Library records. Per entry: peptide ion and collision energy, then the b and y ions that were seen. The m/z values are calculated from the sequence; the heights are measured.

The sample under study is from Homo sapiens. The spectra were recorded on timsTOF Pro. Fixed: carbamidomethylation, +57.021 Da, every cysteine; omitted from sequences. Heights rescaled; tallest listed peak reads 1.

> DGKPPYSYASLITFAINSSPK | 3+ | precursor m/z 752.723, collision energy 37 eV
peak 244.166 / 0.38 (y2)
peak 301.151 / 0.30 (b3)
peak 331.198 / 0.34 (y3)
peak 373.179 / 0.48 (b7^2)
peak 398.203 / 0.27 (b4)
peak 418.230 / 0.36 (y4)
peak 432.235 / 0.41 (y8^2)
peak 454.711 / 0.31 (b8^2)
peak 482.759 / 0.44 (y9^2)
peak 490.230 / 0.50 (b9^2)
peak 495.256 / 0.31 (b5)
peak 532.273 / 0.33 (y5)
peak 533.746 / 0.35 (b10^2)
peak 539.301 / 0.40 (y10^2)
peak 645.357 / 0.76 (y6)
peak 658.320 / 0.34 (b6)
peak 697.354 / 0.31 (b13^2)
peak 716.394 / 1.00 (y7)
peak 745.352 / 0.34 (b7)
peak 806.406 / 0.26 (b15^2)
peak 863.462 / 0.41 (y8)
peak 881.457 / 0.28 (y16^2)
peak 908.415 / 0.18 (b8)
peak 963.486 / 0.19 (b18^2)
peak 964.510 / 0.40 (y9)
peak 978.509 / 0.15 (y18^2)
peak 979.452 / 0.20 (b9)
peak 1066.484 / 0.32 (b10)
peak 1077.594 / 0.21 (y10)
peak 1179.568 / 0.06 (b11)
peak 1190.678 / 0.16 (y11)
peak 1292.652 / 0.26 (b12)

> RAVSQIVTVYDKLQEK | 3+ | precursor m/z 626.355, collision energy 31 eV
peak 271.656 / 0.15 (b5^2)
peak 276.155 / 0.29 (y2)
peak 323.200 / 0.20 (y5^2)
peak 327.214 / 0.02 (b3)
peak 328.198 / 0.24 (b6^2)
peak 404.214 / 0.19 (y3)
peak 414.246 / 0.10 (b4)
peak 428.256 / 0.34 (b8^2)
peak 462.245 / 0.15 (y7^2)
peak 477.790 / 0.28 (b9^2)
peak 511.779 / 0.14 (y8^2)
peak 517.298 / 0.06 (y4)
peak 542.305 / 0.90 (b5)
peak 562.303 / 0.39 (y9^2)
peak 611.838 / 0.12 (y10^2)
peak 645.393 / 0.20 (y5)
peak 655.389 / 1.00 (b6)
peak 737.425 / 0.14 (b13^2)
peak 754.457 / 0.32 (b7)
peak 760.420 / 0.15 (y6)
peak 801.454 / 0.03 (b14^2)
peak 855.505 / 0.19 (b8)
peak 865.975 / 0.10 (b15^2)
peak 923.483 / 0.48 (y7)
peak 1022.552 / 0.19 (y8)
peak 1123.599 / 0.22 (y9)
peak 1222.668 / 0.06 (y10)
peak 1232.663 / 0.02 (b11)

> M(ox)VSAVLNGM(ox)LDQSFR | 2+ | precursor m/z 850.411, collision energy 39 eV
peak 247.111 / 0.50 (b2)
peak 322.187 / 0.57 (y2)
peak 334.143 / 0.76 (b3)
peak 405.180 / 1.00 (b4)
peak 409.219 / 0.81 (y3)
peak 504.249 / 0.98 (b5)
peak 537.278 / 0.81 (y4)
peak 617.333 / 0.54 (b6)
peak 652.305 / 0.46 (y5)
peak 731.376 / 0.31 (b7)
peak 765.389 / 0.53 (y6)
peak 788.397 / 0.27 (b8)
peak 912.424 / 0.44 (y7)
peak 935.432 / 0.29 (b9)
peak 969.446 / 0.73 (y8)
peak 1048.517 / 0.26 (b10)
peak 1083.489 / 0.11 (y9)
peak 1196.573 / 0.23 (y10)
peak 1295.641 / 0.13 (y11)
peak 1366.678 / 0.12 (y12)
peak 1453.710 / 0.49 (y13)

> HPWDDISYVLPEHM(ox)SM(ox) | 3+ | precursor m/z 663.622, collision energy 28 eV
peak 253.085 / 0.05 (y2)
peak 382.141 / 0.60 (y6^2)
peak 438.683 / 0.33 (y7^2)
peak 507.719 / 0.36 (b8^2)
peak 537.180 / 0.06 (y4)
peak 557.254 / 0.25 (b9^2)
peak 651.252 / 0.46 (b5)
peak 666.222 / 0.24 (y5)
peak 763.275 / 1.00 (y6)
peak 764.336 / 0.72 (b6)
peak 851.368 / 0.39 (b7)
peak 876.359 / 0.35 (y7)
peak 912.406 / 0.37 (b15^2)
peak 975.427 / 0.12 (y8)
peak 1014.432 / 0.38 (b8)
peak 1113.500 / 0.45 (b9)
peak 1138.491 / 0.06 (y9)
peak 1225.523 / 0.15 (y10)
peak 1226.584 / 0.15 (b10)

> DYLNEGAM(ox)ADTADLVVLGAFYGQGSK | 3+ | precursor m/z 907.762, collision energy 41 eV
peak 279.098 / 0.15 (b2)
peak 291.166 / 0.11 (y3)
peak 320.158 / 0.39 (y6^2)
peak 392.182 / 0.23 (b3)
peak 419.225 / 0.13 (y4)
peak 476.246 / 0.33 (y5)
peak 506.225 / 0.21 (b4)
peak 514.264 / 0.26 (y10^2)
peak 613.332 / 0.11 (y12^2)
peak 635.267 / 0.22 (b5)
peak 639.310 / 0.37 (y6)
peak 692.289 / 0.27 (b6)
peak 763.326 / 0.17 (b7)
peak 786.378 / 0.25 (y7)
peak 857.415 / 0.27 (y8)
peak 906.462 / 0.23 (y18^2)
peak 910.361 / 0.20 (b8)
peak 914.437 / 1.00 (y9)
peak 981.398 / 0.17 (b9)
peak 1027.521 / 0.61 (y10)
peak 1096.425 / 0.10 (b10)
peak 1126.589 / 0.10 (y11)
peak 1197.473 / 0.06 (b11)
peak 1225.658 / 0.28 (y12)
peak 1268.510 / 0.35 (b12)
peak 1338.742 / 0.17 (y13)
peak 1383.537 / 0.06 (b13)
peak 1496.621 / 0.24 (b14)

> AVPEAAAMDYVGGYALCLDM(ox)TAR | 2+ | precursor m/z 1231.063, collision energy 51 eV
peak 347.204 / 1.00 (y3)
peak 397.208 / 0.72 (b4)
peak 468.245 / 0.66 (b5)
peak 494.239 / 0.29 (y4)
peak 539.282 / 0.84 (b6)
peak 609.266 / 0.47 (y5)
peak 610.320 / 0.83 (b7)
peak 722.350 / 0.58 (y6)
peak 741.360 / 0.53 (b8)
peak 856.387 / 0.61 (b9)
peak 882.381 / 0.82 (y7)
peak 995.465 / 0.56 (y8)
peak 1019.450 / 0.59 (b10)
peak 1066.502 / 0.31 (y9)
peak 1118.519 / 0.78 (b11)
peak 1175.540 / 0.26 (b12)
peak 1229.565 / 0.67 (y10)
peak 1232.562 / 0.73 (b13)
peak 1286.587 / 0.24 (y11)
peak 1343.608 / 0.63 (y12)
peak 1395.625 / 0.11 (b14)
peak 1442.677 / 0.43 (y13)
peak 1466.662 / 0.81 (b15)
peak 1605.740 / 0.56 (y14)

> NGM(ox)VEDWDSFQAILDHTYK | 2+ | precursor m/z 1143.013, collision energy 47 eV
peak 319.107 / 1.00 (b3)
peak 411.224 / 0.72 (y3)
peak 418.175 / 0.76 (b4)
peak 547.218 / 0.77 (b5)
peak 548.283 / 0.34 (y4)
peak 662.245 / 0.84 (b6)
peak 663.310 / 0.36 (y5)
peak 776.394 / 0.85 (y6)
peak 848.324 / 0.95 (b7)
peak 889.478 / 0.68 (y7)
peak 960.515 / 0.53 (y8)
peak 963.351 / 0.78 (b8)
peak 1050.383 / 0.32 (b9)
peak 1088.573 / 0.14 (y9)
peak 1235.642 / 0.97 (y10)
peak 1322.674 / 0.57 (y11)
peak 1396.547 / 0.39 (b12)

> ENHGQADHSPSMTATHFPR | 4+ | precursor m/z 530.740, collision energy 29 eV
peak 272.172 / 0.14 (y2)
peak 278.653 / 0.27 (y4^2)
peak 329.177 / 0.50 (y5^2)
peak 381.152 / 0.52 (b3)
peak 419.240 / 0.84 (y3)
peak 438.173 / 0.49 (b4)
peak 445.181 / 0.45 (b8^2)
peak 480.740 / 0.45 (y8^2)
peak 488.697 / 0.53 (b9^2)
peak 524.256 / 1.00 (y9^2)
peak 556.299 / 0.57 (y4)
peak 566.232 / 0.48 (b5)
peak 572.782 / 0.72 (y10^2)
peak 580.739 / 0.41 (b11^2)
peak 616.298 / 0.61 (y11^2)
peak 637.269 / 0.22 (b6)
peak 646.260 / 0.17 (b12^2)
peak 657.347 / 0.40 (y5)
peak 728.384 / 0.74 (y6)
peak 732.302 / 0.14 (b14^2)
peak 752.296 / 0.07 (b7)
peak 829.432 / 0.39 (y7)
peak 960.472 / 0.36 (y8)
peak 976.387 / 0.14 (b9)
peak 1047.504 / 0.36 (y9)
peak 1144.557 / 0.07 (y10)
peak 1160.472 / 0.27 (b11)

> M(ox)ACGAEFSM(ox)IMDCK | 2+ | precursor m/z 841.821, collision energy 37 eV
peak 307.143 / 1.00 (y2)
peak 379.110 / 0.76 (b3)
peak 422.170 / 0.79 (y3)
peak 436.132 / 0.31 (b4)
peak 507.169 / 0.58 (b5)
peak 553.211 / 0.86 (y4)
peak 636.212 / 0.87 (b6)
peak 666.295 / 0.47 (y5)
peak 783.280 / 0.39 (b7)
peak 813.330 / 0.81 (y6)
peak 870.312 / 0.07 (b8)
peak 900.362 / 0.37 (y7)
peak 1017.347 / 0.20 (b9)
peak 1047.431 / 0.59 (y8)
peak 1130.432 / 0.18 (b10)
peak 1176.473 / 0.29 (y9)
peak 1247.510 / 0.28 (y10)
peak 1304.532 / 0.26 (y11)
peak 1464.563 / 0.25 (y12)
peak 1536.530 / 0.15 (b13)

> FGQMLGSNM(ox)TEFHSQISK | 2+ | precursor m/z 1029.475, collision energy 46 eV
peak 234.145 / 0.93 (y2)
peak 333.156 / 1.00 (b3)
peak 347.229 / 0.96 (y3)
peak 464.196 / 0.68 (b4)
peak 475.287 / 0.12 (y4)
peak 562.320 / 0.78 (y5)
peak 577.280 / 0.90 (b5)
peak 634.302 / 0.67 (b6)
peak 699.378 / 0.52 (y6)
peak 721.334 / 0.61 (b7)
peak 846.447 / 0.80 (y7)
peak 1076.537 / 0.12 (y9)
peak 1083.460 / 0.45 (b10)
peak 1223.573 / 0.54 (y10)
peak 1337.615 / 0.30 (y11)
peak 1481.669 / 0.63 (y13)

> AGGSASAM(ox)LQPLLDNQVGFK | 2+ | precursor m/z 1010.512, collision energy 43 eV
peak 273.119 / 0.19 (b4)
peak 294.181 / 0.27 (y2)
peak 344.156 / 0.14 (b5)
peak 351.203 / 0.59 (y3)
peak 431.188 / 0.12 (b6)
peak 450.271 / 0.35 (y4)
peak 502.226 / 0.26 (b7)
peak 578.330 / 0.15 (y5)
peak 649.261 / 0.43 (b8)
peak 692.373 / 0.37 (y6)
peak 762.345 / 0.65 (b9)
peak 807.400 / 0.58 (y7)
peak 890.404 / 1.00 (b10)
peak 920.484 / 0.21 (y8)
peak 987.456 / 0.05 (b11)
peak 1033.568 / 0.04 (y9)
peak 1100.541 / 0.14 (b12)
peak 1130.620 / 0.84 (y10)
peak 1213.625 / 0.15 (b13)
peak 1258.679 / 0.21 (y11)
peak 1328.651 / 0.04 (b14)
peak 1371.763 / 0.05 (y12)
peak 1442.694 / 0.06 (b15)
peak 1518.798 / 0.08 (y13)
peak 1570.753 / 0.07 (b16)
peak 1589.836 / 0.13 (y14)
peak 1669.821 / 0.04 (b17)

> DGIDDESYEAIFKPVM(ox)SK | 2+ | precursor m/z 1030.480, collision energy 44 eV
peak 381.180 / 0.38 (y3)
peak 401.167 / 0.50 (b4)
peak 516.194 / 0.43 (b5)
peak 577.301 / 0.63 (y5)
peak 645.236 / 0.64 (b6)
peak 705.396 / 1.00 (y6)
peak 732.268 / 0.40 (b7)
peak 852.465 / 0.65 (y7)
peak 895.332 / 0.40 (b8)
peak 965.549 / 0.08 (y8)
peak 1024.374 / 0.20 (b9)
peak 1036.586 / 0.72 (y9)
peak 1095.411 / 0.50 (b10)
peak 1165.629 / 0.52 (y10)
peak 1208.495 / 0.19 (b11)
peak 1355.564 / 0.32 (b12)
peak 1415.724 / 0.30 (y12)
peak 1483.659 / 0.36 (b13)